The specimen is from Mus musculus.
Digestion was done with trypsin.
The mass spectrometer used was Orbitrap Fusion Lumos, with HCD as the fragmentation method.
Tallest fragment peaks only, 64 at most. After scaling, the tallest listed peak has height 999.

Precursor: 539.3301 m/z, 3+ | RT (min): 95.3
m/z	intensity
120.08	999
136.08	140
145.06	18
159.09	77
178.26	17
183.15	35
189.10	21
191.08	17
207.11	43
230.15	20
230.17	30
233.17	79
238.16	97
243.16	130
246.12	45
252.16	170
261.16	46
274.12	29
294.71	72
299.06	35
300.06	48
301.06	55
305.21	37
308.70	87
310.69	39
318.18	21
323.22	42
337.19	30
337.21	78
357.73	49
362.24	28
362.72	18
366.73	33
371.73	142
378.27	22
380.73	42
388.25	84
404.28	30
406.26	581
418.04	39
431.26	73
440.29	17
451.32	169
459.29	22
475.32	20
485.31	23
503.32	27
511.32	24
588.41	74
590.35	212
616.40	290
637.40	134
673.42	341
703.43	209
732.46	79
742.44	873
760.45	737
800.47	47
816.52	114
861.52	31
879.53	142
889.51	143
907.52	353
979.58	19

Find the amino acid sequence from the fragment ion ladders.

Neutral mass 1614.968 Da (precursor m/z 539.3301, 3+).

The y series is read from the C-terminus and starts from water plus a proton (19.018):
y1 451.32: +432.30 = K(+304.21)
y2 637.40: +186.08 = W
y3 800.47: +163.07 = Y
Step from the final y ion to the whole peptide (MH+): 815.51 = an unread stretch

The b series goes from the N-terminus, and its starting value is a proton (1.007):
b1 404.28: +403.27 = V with the terminal +304.21
b2 475.32: +71.04 = A
b3 590.35: +115.03 = D
b4 703.43: +113.08 = L/I
b5 816.52: +113.09 = L/I
b6 979.58: +163.06 = Y
Final b -> MH+ less water: 618.39 = tentatively K(+304.21) + W, order unknown

The match is the peptide (+304.21)-VADLLYWK(+304.21). Its calculated mass is 1614.963 Da. The masses do not tell L from I, so that choice is not read from the ladders.

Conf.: confident, 99%
Peak assignments: 136.08 imm Y, 159.09 imm W, 305.21 whole tag, 310.69 y2-17^2, 404.28 b1, 451.32 y1, 475.32 b2, 590.35 b3, 637.40 y2, 703.43 b4, 800.47 y3, 816.52 b5, 979.58 b6